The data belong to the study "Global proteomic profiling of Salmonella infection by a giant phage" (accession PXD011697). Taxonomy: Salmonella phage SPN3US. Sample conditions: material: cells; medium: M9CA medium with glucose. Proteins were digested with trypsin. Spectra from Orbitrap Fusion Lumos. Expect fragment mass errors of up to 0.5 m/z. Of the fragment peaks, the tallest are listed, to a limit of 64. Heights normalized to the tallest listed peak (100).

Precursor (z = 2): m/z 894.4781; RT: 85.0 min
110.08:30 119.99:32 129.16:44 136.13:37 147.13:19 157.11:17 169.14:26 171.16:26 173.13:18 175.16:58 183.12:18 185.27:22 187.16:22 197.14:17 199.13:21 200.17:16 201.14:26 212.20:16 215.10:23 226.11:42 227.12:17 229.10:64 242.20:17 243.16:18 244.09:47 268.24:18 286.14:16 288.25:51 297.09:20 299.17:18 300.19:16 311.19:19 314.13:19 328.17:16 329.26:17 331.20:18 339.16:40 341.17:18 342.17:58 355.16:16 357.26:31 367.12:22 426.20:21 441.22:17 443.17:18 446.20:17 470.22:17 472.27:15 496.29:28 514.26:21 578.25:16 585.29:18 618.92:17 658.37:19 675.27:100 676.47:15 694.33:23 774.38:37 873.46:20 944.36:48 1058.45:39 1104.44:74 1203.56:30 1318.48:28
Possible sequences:
1. AATLLDVC(cam)AVVPAAGFGR (confident)
Calculated monoisotopic mass: 1786.9400 Da; Precursor mass error: +0.9 ppm; Matched intensity: 40%; Bonds covered: 11 of 17; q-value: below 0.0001; Observed mass: 1786.942 Da; Residues whose order the peaks leave open: A1-T3, A13-G17
Fragment ions: 119.99 (imm. F), 157.11 (y1-H2O), 175.16 (y1), 215.10 (y2-NH3), 226.11 (b3-H2O), 244.09 (b3), 339.16 (b4-H2O), 357.26 (b4), 470.22 (b5), 578.25 (y6), 585.29 (b6), 675.27 (y7), 676.47 (y7 iso1), 774.38 (y8), 873.46 (y9), 944.36 (y10), 1104.44 (y11), 1203.56 (y12), 1318.48 (y13)